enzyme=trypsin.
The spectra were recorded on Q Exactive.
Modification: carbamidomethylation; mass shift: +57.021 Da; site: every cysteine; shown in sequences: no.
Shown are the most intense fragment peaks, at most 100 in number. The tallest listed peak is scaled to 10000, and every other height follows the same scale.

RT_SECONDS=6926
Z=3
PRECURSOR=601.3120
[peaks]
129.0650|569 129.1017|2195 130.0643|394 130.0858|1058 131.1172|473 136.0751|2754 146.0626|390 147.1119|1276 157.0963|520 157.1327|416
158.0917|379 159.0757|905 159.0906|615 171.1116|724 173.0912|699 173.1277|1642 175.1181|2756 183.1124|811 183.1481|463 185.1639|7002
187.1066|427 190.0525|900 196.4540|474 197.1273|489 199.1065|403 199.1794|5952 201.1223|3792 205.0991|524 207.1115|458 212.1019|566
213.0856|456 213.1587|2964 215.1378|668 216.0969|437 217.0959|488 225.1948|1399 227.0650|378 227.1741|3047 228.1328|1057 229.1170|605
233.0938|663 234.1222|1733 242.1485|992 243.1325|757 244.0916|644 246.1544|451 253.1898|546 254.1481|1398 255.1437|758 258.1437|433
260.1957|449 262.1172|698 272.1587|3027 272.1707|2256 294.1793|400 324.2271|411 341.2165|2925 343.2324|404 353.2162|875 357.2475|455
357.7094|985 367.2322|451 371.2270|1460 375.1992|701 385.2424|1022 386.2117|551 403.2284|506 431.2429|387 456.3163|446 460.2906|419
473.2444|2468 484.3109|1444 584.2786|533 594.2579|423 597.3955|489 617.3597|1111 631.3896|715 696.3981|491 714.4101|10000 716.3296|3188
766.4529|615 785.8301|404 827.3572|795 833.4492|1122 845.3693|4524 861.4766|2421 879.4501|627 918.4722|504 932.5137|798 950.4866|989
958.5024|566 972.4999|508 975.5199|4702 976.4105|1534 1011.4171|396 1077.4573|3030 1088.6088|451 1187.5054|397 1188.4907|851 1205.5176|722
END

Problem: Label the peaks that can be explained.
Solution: 158.09: y1-17, 175.12: y1, 185.16: a2, 213.16: b2, 254.15: internal-ISA-18, 255.14: y2-17, 272.16: internal-ISA, 272.17: y2, 343.23: a4, 353.22: b4-18, 371.23: b4, 385.24: internal-ISAL, 386.21: y3, 456.32: a5, 473.24: y4, 484.31: b5, 584.28: y5-17, 594.26: y10-18^2, 597.40: b6, 716.33: y6, 827.36: y7-18, 845.37: y7, 976.41: y8, 1077.46: y9, 1187.51: y10-18, 1188.49: y10-17, 1205.52: y10

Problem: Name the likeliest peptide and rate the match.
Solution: VISALLQTMEDQSNPR 90%
Further peaks fit a co-eluting peptide: LLNFPTIVER/2 at m/z 601.35, with 227.17: b2, 341.22: b3, 403.23: y3, 617.36: y5, 714.41: y6, 861.48: y7, 975.52: y8, 1088.61: y9